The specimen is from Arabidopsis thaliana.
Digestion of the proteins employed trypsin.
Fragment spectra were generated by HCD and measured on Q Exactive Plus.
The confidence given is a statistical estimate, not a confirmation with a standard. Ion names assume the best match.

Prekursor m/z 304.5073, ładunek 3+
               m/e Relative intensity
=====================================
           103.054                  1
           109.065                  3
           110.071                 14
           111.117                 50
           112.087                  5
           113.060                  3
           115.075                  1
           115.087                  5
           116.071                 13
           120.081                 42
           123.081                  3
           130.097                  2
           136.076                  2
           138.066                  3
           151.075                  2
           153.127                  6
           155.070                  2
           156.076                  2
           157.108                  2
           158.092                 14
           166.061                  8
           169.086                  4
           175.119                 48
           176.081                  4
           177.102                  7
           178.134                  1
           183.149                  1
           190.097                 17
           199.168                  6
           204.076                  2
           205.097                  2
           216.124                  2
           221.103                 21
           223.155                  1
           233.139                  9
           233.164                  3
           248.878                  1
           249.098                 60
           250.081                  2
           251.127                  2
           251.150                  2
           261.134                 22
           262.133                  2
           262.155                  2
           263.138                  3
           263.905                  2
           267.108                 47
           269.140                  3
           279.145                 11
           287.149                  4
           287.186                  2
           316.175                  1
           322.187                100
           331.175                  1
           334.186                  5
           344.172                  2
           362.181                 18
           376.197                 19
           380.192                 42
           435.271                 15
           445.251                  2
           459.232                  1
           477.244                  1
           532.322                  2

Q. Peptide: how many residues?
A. Number of residues: 7.

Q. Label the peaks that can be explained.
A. 175.119 [y1+ +R]; 322.187 [y2+ +F]; 435.271 [y3+ +L]; 532.322 [y4+ +P]; 267.108 [b2+ +EH]; 380.192 [b3+ +I]; 477.244 [b4+ +P]; 157.108 [y1-H2O+]; 158.092 [y1-NH3+]; 249.098 [b2-H2O+]; 362.181 [b3-H2O+]; 459.232 [b4-H2O+]; 223.155 [HI-CO internal]; 251.150 [HI internal]; 110.071 [H immonium]; 112.087 [R-NH3 immonium]; 120.081 [F immonium]

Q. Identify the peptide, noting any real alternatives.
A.
* EHIPLFR [very high]